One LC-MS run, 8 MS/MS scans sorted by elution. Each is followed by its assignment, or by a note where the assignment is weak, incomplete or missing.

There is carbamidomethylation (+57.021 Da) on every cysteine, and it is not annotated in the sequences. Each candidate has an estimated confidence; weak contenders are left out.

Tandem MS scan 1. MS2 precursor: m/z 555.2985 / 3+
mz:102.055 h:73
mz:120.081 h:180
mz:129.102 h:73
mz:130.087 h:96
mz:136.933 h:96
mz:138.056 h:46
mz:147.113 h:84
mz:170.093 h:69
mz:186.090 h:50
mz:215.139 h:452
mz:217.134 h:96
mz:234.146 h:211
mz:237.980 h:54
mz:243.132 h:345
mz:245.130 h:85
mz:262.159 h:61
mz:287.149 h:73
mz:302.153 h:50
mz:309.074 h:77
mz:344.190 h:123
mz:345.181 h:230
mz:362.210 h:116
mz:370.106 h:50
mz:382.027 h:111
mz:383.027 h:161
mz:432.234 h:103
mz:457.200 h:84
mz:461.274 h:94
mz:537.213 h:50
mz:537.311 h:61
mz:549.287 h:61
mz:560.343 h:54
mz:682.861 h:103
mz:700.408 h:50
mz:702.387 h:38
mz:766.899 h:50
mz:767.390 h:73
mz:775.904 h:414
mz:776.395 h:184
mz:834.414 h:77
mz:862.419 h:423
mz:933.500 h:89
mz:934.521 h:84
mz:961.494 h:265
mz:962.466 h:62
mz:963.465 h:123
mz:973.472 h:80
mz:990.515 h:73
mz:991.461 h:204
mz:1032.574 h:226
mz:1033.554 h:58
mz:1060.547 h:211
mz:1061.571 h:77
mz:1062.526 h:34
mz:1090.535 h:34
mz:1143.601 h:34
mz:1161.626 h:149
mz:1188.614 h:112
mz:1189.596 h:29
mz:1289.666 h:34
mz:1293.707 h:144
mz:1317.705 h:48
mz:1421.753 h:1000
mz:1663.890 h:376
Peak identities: 147.113 is y1+ +K, 234.146 is y2+ +S, 362.210 is y3+ +Q, 461.274 is y4+ +V, 560.343 is y5+ +V, 990.515 is y9+, 1293.707 is y11+ +FR, 682.861 is y12++ +A, 1421.753 is y13+ +G, 775.904 is y14++ +E, 243.132 is b2+ +LE, 129.102 is y1-H2O+, 130.087 is y1-NH3+, 344.190 is y3-H2O+, 345.181 is y3-NH3+, 702.387 is y13-H2O++, 766.899 is y14-H2O++, 767.390 is y14-NH3++, 215.139 is a2+, 549.287 is p-H2O+++, 1663.890 is p+, 217.134 is int. PF-CO, 245.130 is int. PF, 302.153 is int. PFG, 432.234 is int. GAFR, 102.055 is immonium E, 120.081 is immonium F
Suggested sequence: LEGAFRPFGEVVQSK 0.99
Formula: C76H118N20O22 | Error: +0.4 ppm | Matched intensity: 56% | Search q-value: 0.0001

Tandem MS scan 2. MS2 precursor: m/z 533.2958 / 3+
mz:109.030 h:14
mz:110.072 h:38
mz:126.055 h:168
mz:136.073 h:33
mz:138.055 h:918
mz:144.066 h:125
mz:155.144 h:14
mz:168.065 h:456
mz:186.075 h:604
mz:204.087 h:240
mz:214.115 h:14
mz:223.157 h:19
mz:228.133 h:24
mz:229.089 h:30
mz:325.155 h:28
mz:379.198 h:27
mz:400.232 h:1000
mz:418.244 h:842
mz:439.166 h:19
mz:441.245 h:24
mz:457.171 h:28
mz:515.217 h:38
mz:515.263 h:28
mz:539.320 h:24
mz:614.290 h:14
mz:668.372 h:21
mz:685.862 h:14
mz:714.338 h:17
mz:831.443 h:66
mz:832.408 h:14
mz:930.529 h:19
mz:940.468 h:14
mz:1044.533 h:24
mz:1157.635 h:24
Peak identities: 539.320 is y5+, 831.443 is y7+ +YE, 1044.533 is y9+ +NV, 1157.635 is y10+ +L, 685.862 is y12++ +NV, 228.133 is b2+ +LN, 441.245 is b4+ +NV, 668.372 is b6+ +LN, 325.155 is b3-NH3+, 110.072 is immonium H, 136.073 is immonium Y
Suggested sequence: LNNVLNVYEAHLAK 0.90
Formula: C72H116N20O21 | Error: +2.0 ppm | Matched intensity: 6% | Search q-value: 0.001

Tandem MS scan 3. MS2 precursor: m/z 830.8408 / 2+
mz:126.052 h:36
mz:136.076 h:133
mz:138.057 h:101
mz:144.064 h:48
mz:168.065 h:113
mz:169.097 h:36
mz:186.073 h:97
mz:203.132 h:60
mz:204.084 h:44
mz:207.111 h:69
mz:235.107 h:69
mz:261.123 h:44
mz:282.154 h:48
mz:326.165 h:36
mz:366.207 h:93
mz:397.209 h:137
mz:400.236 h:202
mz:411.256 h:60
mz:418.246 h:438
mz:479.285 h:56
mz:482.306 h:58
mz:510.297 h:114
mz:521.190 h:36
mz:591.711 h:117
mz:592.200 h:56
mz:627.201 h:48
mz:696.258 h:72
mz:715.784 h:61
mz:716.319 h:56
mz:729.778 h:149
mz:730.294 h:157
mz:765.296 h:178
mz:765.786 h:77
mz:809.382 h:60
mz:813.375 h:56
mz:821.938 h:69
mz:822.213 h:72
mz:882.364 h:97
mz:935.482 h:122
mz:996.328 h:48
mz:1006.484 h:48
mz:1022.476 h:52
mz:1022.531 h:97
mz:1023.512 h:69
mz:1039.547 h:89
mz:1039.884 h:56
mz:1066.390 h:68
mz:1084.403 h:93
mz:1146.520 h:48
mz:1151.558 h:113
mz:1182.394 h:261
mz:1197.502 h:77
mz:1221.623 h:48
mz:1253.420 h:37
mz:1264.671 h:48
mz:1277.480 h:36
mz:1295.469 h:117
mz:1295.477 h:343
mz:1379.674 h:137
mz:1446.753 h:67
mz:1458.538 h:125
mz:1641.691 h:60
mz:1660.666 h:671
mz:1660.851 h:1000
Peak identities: 366.207 is y3+ +YAL, 479.285 is y4+ +L, 996.328 is b9+, 1182.394 is b11+ +AD, 591.711 is b11++, 1295.477 is b12+ +L, 1458.538 is b13+ +Y, 729.778 is b13++, 765.296 is b14++ +A, 696.258 is b7-H3PO4+, 1084.403 is b11-H3PO4+, 1197.502 is b12-H3PO4+, 1277.480 is b12-H2O+, 1660.666 is p+, 136.076 is immonium Y
Suggested sequence: SDSAS[+79.9663]HETTADLYAL 0.40; S[+79.9663]DSASHETTADLYAL 0.20; SDS[+79.9663]ASHETTADLYAL 0.20; SDSASHET[+79.9663]TADLYAL 0.05
The peaks do not settle the modification site.

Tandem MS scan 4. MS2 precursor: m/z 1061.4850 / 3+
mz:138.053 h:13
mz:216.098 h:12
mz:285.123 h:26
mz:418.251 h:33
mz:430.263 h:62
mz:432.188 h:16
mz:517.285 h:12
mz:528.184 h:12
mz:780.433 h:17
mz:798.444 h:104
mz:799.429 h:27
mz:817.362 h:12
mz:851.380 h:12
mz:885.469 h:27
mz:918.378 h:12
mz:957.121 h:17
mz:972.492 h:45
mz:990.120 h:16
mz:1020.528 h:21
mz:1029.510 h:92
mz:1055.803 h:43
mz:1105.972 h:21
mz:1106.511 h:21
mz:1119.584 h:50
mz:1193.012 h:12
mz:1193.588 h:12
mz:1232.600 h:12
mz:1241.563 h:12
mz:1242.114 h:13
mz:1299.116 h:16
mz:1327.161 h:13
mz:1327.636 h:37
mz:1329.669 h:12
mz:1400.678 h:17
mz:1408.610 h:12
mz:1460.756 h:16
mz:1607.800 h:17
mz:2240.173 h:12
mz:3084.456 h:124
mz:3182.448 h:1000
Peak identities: 430.263 is y4+, 798.444 is y8+, 885.469 is y9+ +S, 972.492 is y10+ +S, 1119.584 is y11+ +F, 1460.756 is y14+ +NNL, 1607.800 is y15+ +F, 1327.161 is y28++, 1400.678 is y29++ +F, 216.098 is b2+ +SQ, 1105.972 is b22++, 1193.012 is b24++ +SS, 780.433 is y8-H2O+, 1329.669 is y13-NH3+, 1232.600 is y25-H2O++, 285.123 is b3-H3PO4+, 432.188 is b4-H3PO4+, 1055.803 is p-NH3+++, 3182.448 is p+
Suggested sequence: SQS[+79.9663]FGGGGGGATVHSHAFNNLFSSPPSSPVSK 0.80; S[+79.9663]QSFGGGGGGATVHSHAFNNLFSSPPSSPVSK 0.10
The peaks do not settle the modification site.

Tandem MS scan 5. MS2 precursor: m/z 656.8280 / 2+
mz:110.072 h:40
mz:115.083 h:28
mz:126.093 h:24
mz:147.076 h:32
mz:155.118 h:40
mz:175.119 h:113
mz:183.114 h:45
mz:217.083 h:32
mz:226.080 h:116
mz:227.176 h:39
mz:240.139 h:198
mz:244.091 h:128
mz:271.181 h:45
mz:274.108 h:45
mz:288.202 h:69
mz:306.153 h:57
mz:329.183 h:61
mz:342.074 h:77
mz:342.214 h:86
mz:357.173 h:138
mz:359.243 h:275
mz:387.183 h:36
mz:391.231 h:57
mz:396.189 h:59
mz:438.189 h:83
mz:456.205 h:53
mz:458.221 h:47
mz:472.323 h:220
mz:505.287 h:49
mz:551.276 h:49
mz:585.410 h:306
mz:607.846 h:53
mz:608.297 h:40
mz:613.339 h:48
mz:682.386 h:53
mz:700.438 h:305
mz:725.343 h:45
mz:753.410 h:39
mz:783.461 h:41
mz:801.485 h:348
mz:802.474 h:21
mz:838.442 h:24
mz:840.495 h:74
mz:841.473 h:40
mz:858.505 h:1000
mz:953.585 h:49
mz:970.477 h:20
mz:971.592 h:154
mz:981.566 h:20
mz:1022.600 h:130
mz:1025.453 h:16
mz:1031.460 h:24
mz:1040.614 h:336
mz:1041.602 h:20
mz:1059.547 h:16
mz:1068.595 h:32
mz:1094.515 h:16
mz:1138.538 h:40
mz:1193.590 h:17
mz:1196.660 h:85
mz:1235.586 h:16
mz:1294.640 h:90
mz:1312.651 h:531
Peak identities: 175.119 is y1+ +R, 288.202 is y2+ +L, 359.243 is y3+ +A, 472.323 is y4+ +I, 585.410 is y5+ +L, 700.438 is y6+ +D, 801.485 is y7+ +T, 858.505 is y8+ +G, 971.592 is y9+ +L, 342.074 is b3+ +SSS[+79.9663], 1025.453 is b10+, 1138.538 is b11+ +L, 271.181 is y2-NH3+, 342.214 is y3-NH3+, 783.461 is y7-H2O+, 840.495 is y8-H2O+, 841.473 is y8-NH3+, 953.585 is y9-H2O+, 1040.614 is y10-H3PO4+, 244.091 is b3-H3PO4+, 357.173 is b4-H3PO4+, 147.076 is a2+, 607.846 is p-H3PO4++, 1312.651 is p+, 217.083 is int. TD, 227.176 is int. LI
Suggested sequence: SSS[+79.9663]LGTDLIALR 0.70; SS[+79.9663]SLGTDLIALR 0.20; S[+79.9663]SSLGTDLIALR 0.05
The peaks do not settle the modification site.

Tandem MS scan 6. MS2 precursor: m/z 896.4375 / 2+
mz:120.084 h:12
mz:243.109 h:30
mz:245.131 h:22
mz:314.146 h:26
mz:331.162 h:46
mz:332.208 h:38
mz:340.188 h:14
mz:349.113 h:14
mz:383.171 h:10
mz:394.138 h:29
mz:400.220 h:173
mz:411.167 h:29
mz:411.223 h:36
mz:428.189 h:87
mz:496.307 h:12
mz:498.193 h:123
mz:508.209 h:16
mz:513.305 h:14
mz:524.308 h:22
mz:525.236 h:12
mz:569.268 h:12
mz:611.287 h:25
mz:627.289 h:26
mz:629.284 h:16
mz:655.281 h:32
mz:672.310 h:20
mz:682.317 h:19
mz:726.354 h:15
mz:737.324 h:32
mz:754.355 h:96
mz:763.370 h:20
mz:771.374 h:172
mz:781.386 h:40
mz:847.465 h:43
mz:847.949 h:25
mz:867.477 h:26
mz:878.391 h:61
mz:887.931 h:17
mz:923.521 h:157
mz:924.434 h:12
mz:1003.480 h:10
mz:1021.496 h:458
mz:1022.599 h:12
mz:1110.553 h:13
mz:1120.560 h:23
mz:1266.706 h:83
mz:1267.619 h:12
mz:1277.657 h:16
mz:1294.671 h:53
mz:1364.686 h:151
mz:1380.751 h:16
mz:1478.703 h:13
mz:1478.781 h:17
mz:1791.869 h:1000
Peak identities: 498.193 is y4+, 611.287 is y5+ +L, 682.317 is y6+ +A, 924.434 is y8+ +LE, 1021.496 is y9+ +P, 1120.560 is y10+ +V, 1267.619 is y11+ +F, 1364.686 is y12+ +P, 1478.703 is y13+ +N, 314.146 is b3+ +ANQ, 428.189 is b4+ +N, 525.236 is b5+ +P, 672.310 is b6+ +F, 771.374 is b7+ +V, 1110.553 is b10+ +PLE, 1294.671 is b12+ +AL, 1478.781 is b14+ +PS, 400.220 is y4-H3PO4+, 513.305 is y5-H3PO4+, 923.521 is y9-H3PO4+, 1003.480 is y9-H2O+, 1022.599 is y10-H3PO4+, 1266.706 is y12-H3PO4+, 1380.751 is y13-H3PO4+, 411.167 is b4-NH3+, 508.209 is b5-NH3+, 655.281 is b6-NH3+, 754.355 is b7-NH3+, 1277.657 is b12-NH3+, 847.465 is p-H3PO4++, 887.931 is p-NH3++, 1791.869 is p+, 243.109 is int. NQ, 340.188 is int. PLE, 411.223 is int. PLEA, 524.308 is int. PLEAL
Suggested sequence: ANQNPFVPLEALPSS[+79.9663]K 0.60; ANQNPFVPLEALPS[+79.9663]SK 0.40
The peaks do not settle the modification site.

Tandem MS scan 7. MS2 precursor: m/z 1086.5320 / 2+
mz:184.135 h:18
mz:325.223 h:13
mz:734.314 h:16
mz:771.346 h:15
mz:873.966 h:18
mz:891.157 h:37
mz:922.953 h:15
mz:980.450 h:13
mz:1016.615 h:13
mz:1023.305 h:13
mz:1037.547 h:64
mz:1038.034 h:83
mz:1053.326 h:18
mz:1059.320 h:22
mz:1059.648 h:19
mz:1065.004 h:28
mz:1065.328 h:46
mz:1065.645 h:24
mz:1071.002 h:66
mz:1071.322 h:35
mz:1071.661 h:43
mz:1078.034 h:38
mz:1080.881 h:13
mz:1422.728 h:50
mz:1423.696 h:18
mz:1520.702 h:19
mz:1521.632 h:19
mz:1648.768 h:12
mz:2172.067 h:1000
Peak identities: 1520.702 is y15+, 1648.768 is y16+ +K, 922.953 is y18++ +PV, 1422.728 is y15-H3PO4+, 873.966 is y18-H3PO4++, 1037.547 is p-H3PO4++, 1078.034 is p-NH3++, 2172.067 is p+
Suggested sequence: GGVNPVKPGTNQPGTLQGGGT[+79.9663]R 0.30; GGVNPVKPGTNQPGT[+79.9663]LQGGGTR 0.20; GGVNPVKPGT[+79.9663]NQPGTLQGGGTR 0.10
The peaks do not settle the modification site.

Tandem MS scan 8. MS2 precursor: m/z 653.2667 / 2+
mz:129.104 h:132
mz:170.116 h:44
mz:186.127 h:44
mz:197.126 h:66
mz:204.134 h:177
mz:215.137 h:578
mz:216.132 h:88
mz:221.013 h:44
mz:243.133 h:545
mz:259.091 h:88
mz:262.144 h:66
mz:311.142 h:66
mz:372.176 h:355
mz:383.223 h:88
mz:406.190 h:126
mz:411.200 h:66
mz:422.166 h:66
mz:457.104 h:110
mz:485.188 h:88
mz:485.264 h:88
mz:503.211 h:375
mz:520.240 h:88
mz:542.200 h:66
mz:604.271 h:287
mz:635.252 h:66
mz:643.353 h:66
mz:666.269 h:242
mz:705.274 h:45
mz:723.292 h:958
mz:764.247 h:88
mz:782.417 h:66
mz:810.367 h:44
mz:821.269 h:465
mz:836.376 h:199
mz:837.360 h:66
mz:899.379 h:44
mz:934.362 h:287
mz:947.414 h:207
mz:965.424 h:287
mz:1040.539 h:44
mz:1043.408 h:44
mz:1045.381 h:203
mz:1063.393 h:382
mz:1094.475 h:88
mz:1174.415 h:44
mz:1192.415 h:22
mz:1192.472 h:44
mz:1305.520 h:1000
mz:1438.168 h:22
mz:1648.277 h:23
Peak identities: 204.134 is y2+ +GK, 764.247 is y6+, 821.269 is y7+ +G, 934.362 is y8+ +L, 1063.393 is y9+ +E, 243.133 is b2+ +LE, 372.176 is b3+ +E, 485.264 is b4+ +L, 129.104 is y1-H2O+, 503.211 is y5-H3PO4+, 666.269 is y6-H3PO4+, 723.292 is y7-H3PO4+, 836.376 is y8-H3PO4+, 965.424 is y9-H3PO4+, 1045.381 is y9-H2O+, 1174.415 is y10-H2O+, 215.137 is a2+, 604.271 is p-H3PO4++, 1305.520 is p+, 259.091 is int. EE
Suggested sequence: LEELGYDS[+79.9663]DGK 0.99
Formula: C52H81N12O25P | Error: +1.2 ppm | Matched intensity: 77%

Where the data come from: Sample details: organism: Physcomitrella patens. Enzyme used for proteolysis: trypsin. Measured on TripleTOF 5600.